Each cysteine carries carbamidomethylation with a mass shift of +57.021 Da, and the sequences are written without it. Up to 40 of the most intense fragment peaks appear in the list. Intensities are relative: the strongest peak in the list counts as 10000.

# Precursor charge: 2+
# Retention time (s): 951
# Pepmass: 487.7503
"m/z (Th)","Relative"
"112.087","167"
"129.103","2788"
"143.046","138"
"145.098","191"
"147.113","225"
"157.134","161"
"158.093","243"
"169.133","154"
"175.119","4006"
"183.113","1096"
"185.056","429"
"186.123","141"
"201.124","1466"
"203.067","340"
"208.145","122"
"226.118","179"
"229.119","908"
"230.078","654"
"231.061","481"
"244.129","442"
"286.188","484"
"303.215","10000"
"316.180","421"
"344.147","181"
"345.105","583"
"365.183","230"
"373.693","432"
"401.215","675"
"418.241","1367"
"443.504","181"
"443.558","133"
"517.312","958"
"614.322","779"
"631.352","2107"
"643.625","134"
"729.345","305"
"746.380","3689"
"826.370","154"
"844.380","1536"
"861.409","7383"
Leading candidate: IDDNVDKR, 99%
PTMs: none; Theoretical neutral mass: 973.4829 Da; Precursor error: +3.3 ppm; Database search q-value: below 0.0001
Peak annotations: y2 = 303.215; y7 = 861.409; y1 = 175.119; y6 = 746.380; y5 = 631.352; y7-NH3 = 844.380; a2 = 201.124; y3 = 418.241; y4 = 517.312; b2 = 229.119; y5-NH3 = 614.322; y3-NH3 = 401.215; int. DN = 230.078; int. DDN = 345.105; y2-NH3 = 286.188; int. DD = 231.061; int. DK = 244.129; y6++ = 373.693; y5++ = 316.180; int. DD-CO = 203.067; y1-NH3 = 158.093; y6-NH3++ = 365.183; b3 = 344.147; Imm-R-NH3 = 112.087

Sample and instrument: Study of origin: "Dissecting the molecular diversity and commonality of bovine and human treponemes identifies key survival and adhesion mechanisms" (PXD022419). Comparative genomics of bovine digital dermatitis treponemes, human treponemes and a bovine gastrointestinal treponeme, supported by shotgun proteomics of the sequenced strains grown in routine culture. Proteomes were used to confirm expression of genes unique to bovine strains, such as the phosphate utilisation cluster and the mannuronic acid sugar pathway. Recorded for this sample: material: cell pellet. The proteins were cleaved with trypsin. The spectra were recorded on Q Exactive.